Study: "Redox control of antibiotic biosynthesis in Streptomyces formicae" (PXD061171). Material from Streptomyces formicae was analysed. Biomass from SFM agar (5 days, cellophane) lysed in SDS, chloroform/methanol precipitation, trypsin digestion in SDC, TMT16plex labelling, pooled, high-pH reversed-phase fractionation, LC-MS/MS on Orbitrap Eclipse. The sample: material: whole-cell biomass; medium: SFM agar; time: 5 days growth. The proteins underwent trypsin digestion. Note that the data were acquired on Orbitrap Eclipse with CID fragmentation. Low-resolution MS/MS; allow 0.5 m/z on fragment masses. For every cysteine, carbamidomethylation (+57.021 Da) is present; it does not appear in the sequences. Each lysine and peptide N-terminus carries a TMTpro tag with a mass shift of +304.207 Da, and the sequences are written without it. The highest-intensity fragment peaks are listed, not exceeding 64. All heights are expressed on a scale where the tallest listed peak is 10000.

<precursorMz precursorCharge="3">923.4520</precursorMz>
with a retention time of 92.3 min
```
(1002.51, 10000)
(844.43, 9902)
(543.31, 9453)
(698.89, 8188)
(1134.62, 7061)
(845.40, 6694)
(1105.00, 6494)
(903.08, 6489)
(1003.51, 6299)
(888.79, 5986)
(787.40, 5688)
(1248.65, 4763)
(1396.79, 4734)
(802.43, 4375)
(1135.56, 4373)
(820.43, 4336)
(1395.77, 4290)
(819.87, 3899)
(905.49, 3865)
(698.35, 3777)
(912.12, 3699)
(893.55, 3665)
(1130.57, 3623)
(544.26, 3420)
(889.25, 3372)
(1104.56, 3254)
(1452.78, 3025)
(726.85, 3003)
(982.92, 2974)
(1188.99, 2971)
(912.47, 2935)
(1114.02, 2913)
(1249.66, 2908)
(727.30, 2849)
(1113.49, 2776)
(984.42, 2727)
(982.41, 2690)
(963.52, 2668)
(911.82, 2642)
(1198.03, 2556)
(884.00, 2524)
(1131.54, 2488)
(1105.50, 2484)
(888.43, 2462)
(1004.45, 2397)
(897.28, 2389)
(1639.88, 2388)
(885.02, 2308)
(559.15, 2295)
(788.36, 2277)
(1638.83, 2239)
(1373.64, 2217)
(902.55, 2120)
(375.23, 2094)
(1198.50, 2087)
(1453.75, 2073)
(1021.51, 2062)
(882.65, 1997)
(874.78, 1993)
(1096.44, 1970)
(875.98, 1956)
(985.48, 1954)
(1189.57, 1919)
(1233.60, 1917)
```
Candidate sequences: {"ISDNWTLNFGWQGTGPM[+15.9949]PAAER": "98%"}
PTMs: oxidation on M17
Formula: C117[13C]7H183N31[15N]2O37S
Precursor mass error: -0.3 ppm
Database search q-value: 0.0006
Source protein: Altered inheritance of mitochondria protein 6 (KY5_0770c, A0A291Q2Q2)
Taxon: Streptomyces formicae
Cleavage: one end was not made by the enzyme
Peaks accounted for:
y10+: 1002.51
y8+: 844.43
y5+: 543.31
b7+: 1134.62
y8+ isotope: 845.40
y10+ isotope: 1003.51
y7+: 787.40
b8+: 1248.65
b7+ isotope: 1135.56
b9+: 1395.77
b11++: 819.87
y11+: 1130.57
y5+ isotope: 544.26
b17-H2O++: 1104.56
b10+: 1452.78
b13++: 912.47
b17++: 1114.02
b8+ isotope: 1249.66
y10-H2O+: 984.42
b19++: 1198.03
b12++: 884.00
y11+ isotope: 1131.54
b11+ isotope: 1639.88
y7+ isotope: 788.36
b11+: 1638.83
y13+: 1373.64
b5-H2O+: 902.55
y3+: 375.23
b10+ isotope: 1453.75
b6+: 1021.51
b20++: 1233.60